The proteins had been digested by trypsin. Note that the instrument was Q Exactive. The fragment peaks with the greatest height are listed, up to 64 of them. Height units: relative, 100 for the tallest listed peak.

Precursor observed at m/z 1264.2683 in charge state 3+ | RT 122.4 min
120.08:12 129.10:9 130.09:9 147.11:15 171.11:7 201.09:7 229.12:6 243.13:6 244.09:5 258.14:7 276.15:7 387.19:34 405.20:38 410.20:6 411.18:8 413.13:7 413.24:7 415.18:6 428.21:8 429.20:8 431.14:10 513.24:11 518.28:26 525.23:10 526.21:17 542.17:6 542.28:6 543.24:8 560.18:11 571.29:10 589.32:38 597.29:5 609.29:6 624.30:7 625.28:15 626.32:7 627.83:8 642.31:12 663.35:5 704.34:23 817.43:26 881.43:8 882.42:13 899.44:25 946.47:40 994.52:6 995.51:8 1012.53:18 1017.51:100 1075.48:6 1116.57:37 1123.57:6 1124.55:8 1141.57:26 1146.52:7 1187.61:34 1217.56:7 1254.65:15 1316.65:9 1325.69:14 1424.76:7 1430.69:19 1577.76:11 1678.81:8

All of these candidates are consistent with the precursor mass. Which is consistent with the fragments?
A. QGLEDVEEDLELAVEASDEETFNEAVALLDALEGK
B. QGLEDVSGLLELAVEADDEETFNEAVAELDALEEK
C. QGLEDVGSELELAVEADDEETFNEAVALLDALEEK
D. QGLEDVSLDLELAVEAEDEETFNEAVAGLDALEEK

B

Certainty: confident
Matched peaks: 120.08: imm. F, 129.10: y(1)-H2O, 130.09: y(1)-NH3, 147.11: y(1), 171.11: GL internal, 201.09: EA internal, 229.12: VE internal, 243.13: LE internal, 244.09: NE internal, 258.14: y(2)-H2O, 276.15: y(2), 387.19: y(3)-H2O, 405.20: y(3), 410.20: b(4)-H2O, 411.18: b(4)-NH3, 413.24: GLLE internal, 415.18: GLED internal, 428.21: b(4), 429.20: AELD internal, 431.14: EADD internal, 518.28: y(4), 525.23: b(5)-H2O, 526.21: b(5)-NH3, 543.24: b(5), 589.32: y(5), 624.30: b(6)-H2O, 625.28: b(6)-NH3, 642.31: b(6), 704.34: y(6), 817.43: y(7), 881.43: b(9)-H2O, 882.42: b(9)-NH3, 899.44: b(9), 946.47: y(8), 994.52: b(10)-H2O, 995.51: b(10)-NH3, 1012.53: b(10), 1017.51: y(9), 1116.57: y(10), 1123.57: b(11)-H2O, 1141.57: b(11), 1187.61: y(11), 1254.65: b(12), 1316.65: y(12), 1325.69: b(13), 1424.76: b(14), 1430.69: y(13), 1577.76: y(14), 1678.81: y(15)
Looks chimeric with: AQQNAIALMEEIAANFSYEM(+15.99)IR, 2+, precursor 1265.11. Ions: 513.24: b(5), 1075.48: y(8), 1146.52: y(9), 1217.56: y(10)